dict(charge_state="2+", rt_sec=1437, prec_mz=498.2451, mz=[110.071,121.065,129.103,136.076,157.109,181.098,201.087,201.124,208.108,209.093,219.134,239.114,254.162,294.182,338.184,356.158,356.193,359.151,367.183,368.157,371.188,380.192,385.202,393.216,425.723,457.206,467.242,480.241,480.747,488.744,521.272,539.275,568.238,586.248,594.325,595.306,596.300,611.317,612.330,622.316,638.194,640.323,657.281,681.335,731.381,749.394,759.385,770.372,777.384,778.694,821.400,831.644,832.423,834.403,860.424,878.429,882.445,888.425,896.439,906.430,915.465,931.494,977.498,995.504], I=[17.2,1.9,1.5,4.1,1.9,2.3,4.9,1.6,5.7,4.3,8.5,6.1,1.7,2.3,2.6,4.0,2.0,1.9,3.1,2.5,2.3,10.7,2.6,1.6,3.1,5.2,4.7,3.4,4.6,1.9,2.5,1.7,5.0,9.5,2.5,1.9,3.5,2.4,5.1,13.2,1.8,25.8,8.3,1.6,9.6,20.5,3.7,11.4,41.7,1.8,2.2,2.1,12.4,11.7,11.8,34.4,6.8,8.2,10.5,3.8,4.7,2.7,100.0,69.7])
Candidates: {"QPLAETHEA": "99%"}
Error: +3.7 ppm
Neutral mass: 994.476 Da
Assignments: imm H = 110.07 | y2-H2O = 201.09 | b2-H2O = 208.11 | b2-NH3 = 209.09 | y3 = 356.16 | ETH internal = 368.16 | b7-H2O(2+) = 380.19 | b4-NH3 = 393.22 | y4 = 457.21 | b5-H2O = 521.27 | b5 = 539.28 | y5-H2O = 568.24 | y5 = 586.25 | a6 = 612.33 | b6-H2O = 622.32 | b6 = 640.32 | y6 = 657.28 | a7 = 749.39 | b7-H2O = 759.39 | y7 = 770.37 | b7 = 777.38 | a8 = 878.43 | b8-H2O = 888.43 | b8 = 906.43

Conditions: The origin of the sample is Homo sapiens. Conditions of this sample: material: primary tumor tissue (large intestine); clinical group: mucinous adenocarcinoma; extract: HLA class I peptides (W6/32 immunoprecipitation). Prep note: protease digestion skipped. Acquisition was done on Orbitrap Ascend.